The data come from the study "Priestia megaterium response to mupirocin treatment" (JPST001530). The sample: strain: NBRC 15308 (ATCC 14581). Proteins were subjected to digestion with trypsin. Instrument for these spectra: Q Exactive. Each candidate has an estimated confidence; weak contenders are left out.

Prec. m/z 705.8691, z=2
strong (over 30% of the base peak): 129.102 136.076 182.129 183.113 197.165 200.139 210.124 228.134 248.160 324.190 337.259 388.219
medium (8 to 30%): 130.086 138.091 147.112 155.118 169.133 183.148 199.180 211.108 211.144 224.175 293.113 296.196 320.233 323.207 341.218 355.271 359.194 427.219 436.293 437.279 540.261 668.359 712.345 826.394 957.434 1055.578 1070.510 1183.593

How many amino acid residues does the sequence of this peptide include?
It contains 12 residues.

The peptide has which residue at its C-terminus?
Lysine (K).

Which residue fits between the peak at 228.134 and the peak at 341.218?
For a gap of 113.084, the match is leucine or isoleucine (L/I), with residue mass 113.084.

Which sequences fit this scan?
QVILMNTAYETK
ID confidence: 99%

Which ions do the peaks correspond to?
147.11 → y1+
248.16 → y2+
540.26 → y4+
712.35 → y6+
826.39 → y7+
957.43 → y8+
1070.51 → y9+
1183.59 → y10+
228.13 → b2+
341.22 → b3+
129.10 → y1-H2O+
130.09 → y1-NH3+
359.19 → y3-H2O+
210.12 → b2-H2O+
211.11 → b2-NH3+
323.21 → b3-H2O+
324.19 → b3-NH3+
436.29 → b4-H2O+
437.28 → b4-NH3+
200.14 → a2+
293.11 → int YE
136.08 → imm Y

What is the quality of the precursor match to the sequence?
By calculation the m/z is 705.8685, which means an error of +0.8 ppm.

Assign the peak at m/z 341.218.
m/z 341.218 is b3+: the first 3 residues (QVI), charge 1+.